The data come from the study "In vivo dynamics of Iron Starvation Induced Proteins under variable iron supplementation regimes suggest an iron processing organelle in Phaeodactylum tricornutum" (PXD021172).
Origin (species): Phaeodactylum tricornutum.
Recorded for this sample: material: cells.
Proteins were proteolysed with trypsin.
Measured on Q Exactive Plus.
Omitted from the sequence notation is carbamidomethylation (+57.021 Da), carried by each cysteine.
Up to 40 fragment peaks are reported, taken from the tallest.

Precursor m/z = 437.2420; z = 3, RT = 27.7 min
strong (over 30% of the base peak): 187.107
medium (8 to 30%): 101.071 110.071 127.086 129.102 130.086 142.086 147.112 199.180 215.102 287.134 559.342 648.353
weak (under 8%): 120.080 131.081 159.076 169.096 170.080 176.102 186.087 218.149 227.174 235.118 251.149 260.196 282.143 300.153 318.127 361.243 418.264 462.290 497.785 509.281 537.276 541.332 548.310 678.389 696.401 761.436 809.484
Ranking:
1) DVTGQLHPTTLK [99%]
Molecular formula: C57H96N16O19 | Theoretical neutral mass: 1308.7038 Da | Precursor error: +0.3 ppm | Bond coverage: 9 of 11 | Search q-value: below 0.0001 | Protein match: Uncharacterized protein (PTTT1_LOCUS29696, A0A8J9S7N3) | Residues: 50-61 | Species: Phaeodactylum tricornutum | Observed mass: 1308.704 Da
Fragment ions: {"immonium Q": 101.071, "immonium H": 110.071, "y1-H2O": 129.102, "y1-NH3": 130.086, "TG-CO internal": 131.081, "y1": 147.112, "TG internal": 159.076, "GQ internal": 186.087, "a2": 187.107, "b2": 215.102, "HP internal": 235.118, "LH internal": 251.149, "y2": 260.196, "PTT-H2O internal": 282.143, "TGQ internal": 287.134, "PTT internal": 300.153, "y3": 361.243, "y4": 462.290, "y9++": 497.785, "y5-H2O": 541.332, "y10++": 548.310, "y5": 559.342, "y6-H2O": 678.389, "y6": 696.401, "y7": 809.484}